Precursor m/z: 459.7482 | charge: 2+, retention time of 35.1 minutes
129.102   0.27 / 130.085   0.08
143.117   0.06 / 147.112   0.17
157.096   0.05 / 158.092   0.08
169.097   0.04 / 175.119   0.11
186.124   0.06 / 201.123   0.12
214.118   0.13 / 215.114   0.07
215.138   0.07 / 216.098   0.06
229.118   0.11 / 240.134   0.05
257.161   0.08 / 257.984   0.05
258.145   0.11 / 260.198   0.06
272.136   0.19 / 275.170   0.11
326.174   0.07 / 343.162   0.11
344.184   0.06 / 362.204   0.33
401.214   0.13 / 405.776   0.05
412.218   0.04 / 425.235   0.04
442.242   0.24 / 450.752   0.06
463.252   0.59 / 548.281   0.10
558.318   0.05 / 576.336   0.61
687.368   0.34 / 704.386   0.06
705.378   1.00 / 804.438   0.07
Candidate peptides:
* GGVELTSQK (99%)
Modified residues: none; Chemical formula: C38H67N11O15; Precursor error: +0.0 ppm; Backbone bonds with an ion: 7 of 8; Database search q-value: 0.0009; Neutral mass: 917.482 Da; Termini: one end was not made by the enzyme; Order not fixed by the main ion series: none
Peak labels: 129.102 (y1-H2O); 130.085 (y1-NH3); 147.112 (y1); 157.096 (int GV); 186.124 (a3); 201.123 (int VE-CO); 214.118 (b3); 215.138 (int LT); 216.098 (int SQ); 229.118 (int VE); 257.161 (y2-H2O); 258.145 (y2-NH3); 275.170 (y2); 343.162 (b4); 344.184 (y6-H2O^2); 362.204 (y3); 463.252 (y4); 558.318 (y5-H2O); 576.336 (y5); 687.368 (y6-H2O); 705.378 (y6); 804.438 (y7)

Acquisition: In terms of species, the sample is from Arabidopsis thaliana. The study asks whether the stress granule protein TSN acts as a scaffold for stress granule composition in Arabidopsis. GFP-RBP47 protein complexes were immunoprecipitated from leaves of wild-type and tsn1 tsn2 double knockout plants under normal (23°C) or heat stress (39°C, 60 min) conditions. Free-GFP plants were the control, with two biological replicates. Recorded for this sample: material: leaf; extract: anti-GFP immunoprecipitate, on-bead tryptic digest. Proteolysis was carried out with trypsin. Mass spectrometer: LTQ Orbitrap.